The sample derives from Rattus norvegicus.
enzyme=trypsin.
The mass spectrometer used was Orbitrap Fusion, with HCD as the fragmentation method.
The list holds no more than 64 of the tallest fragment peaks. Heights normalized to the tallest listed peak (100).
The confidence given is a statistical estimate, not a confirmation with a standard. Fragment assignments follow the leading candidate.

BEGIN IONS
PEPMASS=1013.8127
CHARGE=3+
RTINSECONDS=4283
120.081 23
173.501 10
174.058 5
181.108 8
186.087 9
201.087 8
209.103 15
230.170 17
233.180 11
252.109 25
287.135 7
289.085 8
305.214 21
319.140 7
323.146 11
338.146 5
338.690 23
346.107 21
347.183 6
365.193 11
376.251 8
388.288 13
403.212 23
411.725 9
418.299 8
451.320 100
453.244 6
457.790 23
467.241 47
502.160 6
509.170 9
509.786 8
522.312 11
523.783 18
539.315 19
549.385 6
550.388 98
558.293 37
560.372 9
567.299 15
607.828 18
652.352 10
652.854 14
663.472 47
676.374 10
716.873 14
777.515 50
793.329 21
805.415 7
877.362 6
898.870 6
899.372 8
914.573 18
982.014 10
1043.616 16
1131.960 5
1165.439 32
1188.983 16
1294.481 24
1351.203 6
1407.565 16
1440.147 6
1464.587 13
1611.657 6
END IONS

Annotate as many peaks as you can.
y1 +K[+304.2071] 451.320
y2 +V 550.388
y3 +I 663.472
y4 +N 777.515
y5 +H 914.573
y5++ 457.790
b1 +[+42.0106]-M 174.058
b2 +D 289.085
b3 +G 346.107
b4 +Y 509.170
b6 +QR 793.329
b9 +PC[+57.0215]D 1165.439
b10 +E 1294.481
b11 +I 1407.565
b12 +G 1464.587
b13 +F 1611.657
b15++ +NA 898.870
b19++ 1131.960
b20++ +N 1188.983
internal-AH-CO 181.108
internal-NA 186.087
internal-AE 201.087
internal-AH 209.103
internal-HN 252.109
internal-GFN 319.140
internal-AHN 323.146
internal-EAH 338.146
internal-HNI 365.193
internal-PC[+57.0215]DE 502.160
imm. F 120.081
intact tag 305.214
b15++ M+1 899.372

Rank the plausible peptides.
[+42.0106]-MDGYQRPC[+57.0215]DEIGFNAEEAHNIVK[+304.2071], fairly confident, 95%

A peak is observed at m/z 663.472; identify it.
For m/z 663.472, the assignment is y3: the last 3 residues (IVK), charge 1+.

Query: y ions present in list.
y1, y2, y3, y4 and y5.